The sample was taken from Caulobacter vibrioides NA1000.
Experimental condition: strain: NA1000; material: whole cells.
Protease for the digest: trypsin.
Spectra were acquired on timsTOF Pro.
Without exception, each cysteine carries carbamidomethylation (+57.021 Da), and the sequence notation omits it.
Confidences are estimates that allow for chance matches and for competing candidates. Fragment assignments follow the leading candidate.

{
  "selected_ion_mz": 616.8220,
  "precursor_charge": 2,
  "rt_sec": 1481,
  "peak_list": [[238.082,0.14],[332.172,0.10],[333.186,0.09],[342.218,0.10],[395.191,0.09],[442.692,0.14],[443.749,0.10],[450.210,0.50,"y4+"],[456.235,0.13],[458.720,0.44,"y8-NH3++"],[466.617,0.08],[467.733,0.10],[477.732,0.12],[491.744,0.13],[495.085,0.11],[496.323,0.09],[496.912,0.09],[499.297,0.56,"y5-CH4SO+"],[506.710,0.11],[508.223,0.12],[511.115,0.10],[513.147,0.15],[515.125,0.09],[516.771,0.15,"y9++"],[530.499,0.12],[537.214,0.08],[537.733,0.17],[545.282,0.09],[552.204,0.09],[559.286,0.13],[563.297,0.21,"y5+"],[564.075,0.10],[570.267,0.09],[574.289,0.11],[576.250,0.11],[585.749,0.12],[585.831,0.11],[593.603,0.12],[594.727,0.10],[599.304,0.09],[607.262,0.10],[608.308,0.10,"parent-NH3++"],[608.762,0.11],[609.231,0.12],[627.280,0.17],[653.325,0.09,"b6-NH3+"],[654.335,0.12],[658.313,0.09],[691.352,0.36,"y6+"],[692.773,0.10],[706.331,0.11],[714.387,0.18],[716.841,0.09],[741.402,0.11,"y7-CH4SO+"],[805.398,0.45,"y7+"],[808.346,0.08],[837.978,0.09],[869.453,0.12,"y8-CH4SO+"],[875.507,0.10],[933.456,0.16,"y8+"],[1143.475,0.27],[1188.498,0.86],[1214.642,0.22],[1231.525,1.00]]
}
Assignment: LSVQNQLGAM[+15.9949]R
Probability correct: 99%
Modifications: oxidation on M10
Molecular formula: C50H89N17O17S
Precursor error: -3.9 ppm
Backbone bonds with an ion: 6 of 10
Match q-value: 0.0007
Source protein: TonB-dependent receptor (CCNA_00451, A0A0H3C3S0)
Location: 626-636
Protein's organism: Caulobacter vibrioides
Order not shown by the fragments: L1-S2, G8-R11